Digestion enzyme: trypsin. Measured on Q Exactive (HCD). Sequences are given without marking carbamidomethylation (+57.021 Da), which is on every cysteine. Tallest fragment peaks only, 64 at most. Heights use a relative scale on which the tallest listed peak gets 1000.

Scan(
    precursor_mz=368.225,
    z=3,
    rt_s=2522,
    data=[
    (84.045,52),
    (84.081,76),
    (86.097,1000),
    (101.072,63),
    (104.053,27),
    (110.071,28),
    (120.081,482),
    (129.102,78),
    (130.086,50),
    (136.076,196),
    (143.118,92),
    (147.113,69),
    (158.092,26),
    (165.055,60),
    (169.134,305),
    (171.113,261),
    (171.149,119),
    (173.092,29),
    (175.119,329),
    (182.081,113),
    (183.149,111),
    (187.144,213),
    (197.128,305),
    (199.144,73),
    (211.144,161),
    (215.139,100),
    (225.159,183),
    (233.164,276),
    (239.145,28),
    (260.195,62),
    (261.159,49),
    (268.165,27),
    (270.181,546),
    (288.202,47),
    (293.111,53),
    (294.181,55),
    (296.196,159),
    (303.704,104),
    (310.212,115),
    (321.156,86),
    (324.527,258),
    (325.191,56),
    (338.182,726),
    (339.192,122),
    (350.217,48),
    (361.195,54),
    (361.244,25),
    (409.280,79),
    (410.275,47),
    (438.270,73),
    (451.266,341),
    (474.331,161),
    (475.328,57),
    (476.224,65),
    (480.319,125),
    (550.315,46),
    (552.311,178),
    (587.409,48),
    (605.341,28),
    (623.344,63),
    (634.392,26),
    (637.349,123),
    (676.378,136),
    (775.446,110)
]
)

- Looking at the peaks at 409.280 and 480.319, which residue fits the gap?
  A difference of 71.039 is observed; it matches alanine (A), residue mass 71.037.

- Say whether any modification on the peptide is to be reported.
  No, none to report.

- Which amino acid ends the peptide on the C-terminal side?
  Arginine, symbol R.

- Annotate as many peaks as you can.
  y1 (175.12), y2 (338.18), y3 (451.27), y4 (552.31), y5 (623.34), b2 (211.14), b3 (310.21), b4 (409.28), b5 (480.32), y1-NH3 (158.09), y2-NH3 (321.16), y5-H2O (605.34), y6-H2O (676.38), y7-H2O (775.45), b7-H2O (634.39), a2 (183.15), int(VA-CO) (143.12), int(PV-CO) (169.13), int(VA) (171.11), int(VV-CO) (171.15), int(AT) (173.09), int(TI-CO) (187.14), int(PV) (197.13), int(VV) (199.14), int(TI) (215.14), int(VVA) (270.18), int(PVV) (296.20), int(PVVAA) (438.27), imm. L/I (86.10), imm. Y (136.08)

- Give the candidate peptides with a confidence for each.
  LPVVAATIYR (firm, 99%)